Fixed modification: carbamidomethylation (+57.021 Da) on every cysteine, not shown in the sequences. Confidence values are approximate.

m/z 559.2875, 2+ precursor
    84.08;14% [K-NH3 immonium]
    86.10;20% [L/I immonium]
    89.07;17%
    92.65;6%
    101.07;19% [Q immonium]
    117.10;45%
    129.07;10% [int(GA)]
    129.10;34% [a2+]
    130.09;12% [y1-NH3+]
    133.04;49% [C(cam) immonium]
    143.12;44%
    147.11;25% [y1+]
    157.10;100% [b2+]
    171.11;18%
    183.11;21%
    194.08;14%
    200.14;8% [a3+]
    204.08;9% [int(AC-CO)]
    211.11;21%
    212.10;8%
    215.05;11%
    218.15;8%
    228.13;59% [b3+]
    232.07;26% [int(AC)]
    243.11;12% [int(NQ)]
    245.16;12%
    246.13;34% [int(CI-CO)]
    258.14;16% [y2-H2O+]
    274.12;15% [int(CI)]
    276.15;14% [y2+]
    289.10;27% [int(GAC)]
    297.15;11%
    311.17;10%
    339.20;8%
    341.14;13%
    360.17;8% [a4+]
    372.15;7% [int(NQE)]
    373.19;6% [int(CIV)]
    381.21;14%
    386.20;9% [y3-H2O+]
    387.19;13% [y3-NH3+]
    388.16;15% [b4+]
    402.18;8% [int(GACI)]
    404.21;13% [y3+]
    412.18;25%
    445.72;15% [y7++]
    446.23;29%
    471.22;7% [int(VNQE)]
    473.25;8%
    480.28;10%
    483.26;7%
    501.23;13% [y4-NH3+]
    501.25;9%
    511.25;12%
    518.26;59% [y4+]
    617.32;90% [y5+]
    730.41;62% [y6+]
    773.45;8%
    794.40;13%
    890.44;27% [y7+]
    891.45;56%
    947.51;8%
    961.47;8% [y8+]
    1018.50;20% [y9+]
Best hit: VGACIVNQEK
Confidence in the match: 99%
Modifications: only the fixed ones
Elemental formula: C46H80N14O16S
Error: +0.6 ppm
Share of listed intensity explained: 66%
Peptide ends: one end was not made by the enzyme

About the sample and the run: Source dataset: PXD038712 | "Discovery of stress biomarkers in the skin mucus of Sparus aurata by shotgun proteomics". Organism of origin: Sparus aurata. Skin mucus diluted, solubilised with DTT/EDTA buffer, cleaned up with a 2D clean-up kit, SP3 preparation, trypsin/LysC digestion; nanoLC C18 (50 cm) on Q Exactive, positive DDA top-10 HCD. Sample conditions: material: skin mucus; treatment: hypoxia. enzyme=trypsin. MS instrument: Q Exactive.